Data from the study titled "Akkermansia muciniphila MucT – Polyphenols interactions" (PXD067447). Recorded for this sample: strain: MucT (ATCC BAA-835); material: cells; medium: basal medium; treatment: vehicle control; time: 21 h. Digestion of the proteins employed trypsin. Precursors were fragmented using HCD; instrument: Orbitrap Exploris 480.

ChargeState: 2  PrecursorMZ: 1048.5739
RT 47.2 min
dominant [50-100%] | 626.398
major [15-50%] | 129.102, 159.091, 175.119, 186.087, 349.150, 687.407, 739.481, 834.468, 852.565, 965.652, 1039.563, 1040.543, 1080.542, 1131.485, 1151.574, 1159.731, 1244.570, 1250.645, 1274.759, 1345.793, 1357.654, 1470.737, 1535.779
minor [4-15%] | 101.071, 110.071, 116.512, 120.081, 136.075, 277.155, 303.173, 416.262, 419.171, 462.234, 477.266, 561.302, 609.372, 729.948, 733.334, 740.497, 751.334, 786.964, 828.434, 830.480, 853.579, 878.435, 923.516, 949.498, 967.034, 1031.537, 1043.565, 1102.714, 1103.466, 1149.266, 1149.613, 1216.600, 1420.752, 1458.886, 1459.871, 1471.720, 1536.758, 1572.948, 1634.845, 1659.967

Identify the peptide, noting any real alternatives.
YSWSNLADGHLLLPLLQR
Reliability: 99%

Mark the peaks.
626.40 (y5), 1345.79 (y12), 1159.73 (y10), 739.48 (y6), 1274.76 (y11), 852.57 (y7), 965.65 (y8), 1470.74 (b13), 1357.65 (b12), 1039.56 (parent-H2O²⁺), 159.09 (imm(W)), 1244.57 (b11), 1131.49 (b10), 175.12 (y1), 923.52 (y16²⁺), 1102.71 (y9), 830.48 (y15²⁺), 136.08 (imm(Y)), 1458.89 (y13), 751.33 (b6), 416.26 (y3), 110.07 (imm(H)), 967.03 (y17²⁺), 419.17 (b3-H2O), 733.33 (b6-H2O), 786.96 (y14²⁺), 729.95 (y13²⁺), 609.37 (y5-NH3), 101.07 (imm(Q)), 1659.97 (y15)

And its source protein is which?
Conserved hypothetical membrane protein (Amuc_0135, B2ULT5), residues 506 to 523.

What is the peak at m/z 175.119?
The peak at m/z 175.119 comes from y1, that is, the last residue (R), charge 1+.